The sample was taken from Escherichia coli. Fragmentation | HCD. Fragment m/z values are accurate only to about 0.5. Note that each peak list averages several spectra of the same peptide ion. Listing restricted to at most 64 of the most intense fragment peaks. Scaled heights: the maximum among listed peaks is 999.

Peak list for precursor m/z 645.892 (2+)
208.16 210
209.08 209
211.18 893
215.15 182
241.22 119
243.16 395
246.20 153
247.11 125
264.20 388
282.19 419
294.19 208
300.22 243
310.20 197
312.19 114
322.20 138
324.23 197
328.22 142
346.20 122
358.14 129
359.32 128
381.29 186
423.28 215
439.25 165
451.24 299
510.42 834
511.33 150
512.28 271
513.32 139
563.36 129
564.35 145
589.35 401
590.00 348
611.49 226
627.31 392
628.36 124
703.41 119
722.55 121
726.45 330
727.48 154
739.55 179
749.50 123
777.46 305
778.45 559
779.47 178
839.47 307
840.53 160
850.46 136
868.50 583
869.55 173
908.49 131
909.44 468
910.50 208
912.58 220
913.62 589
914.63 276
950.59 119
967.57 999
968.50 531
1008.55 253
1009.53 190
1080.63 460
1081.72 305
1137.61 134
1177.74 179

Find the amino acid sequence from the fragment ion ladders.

The precursor, m/z 645.892 with charge state 2+, has neutral mass 1289.769 Da.

y ions: C-terminus first, starting mass water plus a proton (19.018):
y2 294.19: +275.17 = a gap, perhaps F + K/Q, or K/Q + M(+15.99)
y4 510.42: +216.23 = a gap, perhaps C + L/I, or D + T, or E + S
y5 611.49: +101.07 = T
y6 739.55: +128.06 = K/Q
y7 868.50: +128.95 = E
y8 967.57: +99.07 = V
y9 1080.63: +113.06 = L/I
y10 1177.74: +97.11 = P
Interval from the last y ion to the full peptide (MH+): 113.04 = L/I

b-ion series, N-terminus onward, starting at 1.007 (a proton):
b2 211.18: +210.17 = a gap, perhaps L/I + P
b3 324.23: +113.05 = L/I
b4 423.28: +99.05 = V

These steps get as far as LPLVE(K/Q)T<216.23><275.17>, leaving the gaps open. L stands for leucine or isoleucine, which have the same mass.

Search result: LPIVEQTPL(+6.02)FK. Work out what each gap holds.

216.23 = PL(+6.02) (calculated 216.157)
275.17 = FK (calculated 275.163)
The whole peptide comes to 1289.769 Da, against 1289.769 measured.

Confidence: 0.99
Peak labels: 294.19: y_2+; 510.42: y_4+; 611.49: y_5+; 739.55: y_6+; 868.50: y_7+; 967.57: y_8+; 1080.63: y_9+; 1177.74: y_10+; 589.35: y_10++; 211.18: b_2+; 324.23: b_3+; 423.28: b_4+; 950.59: y_8-NH3+; 511.33: y_4+ iso1; 869.55: y_7+ iso1; 968.50: y_8+ iso1; 1081.72: y_9+ iso1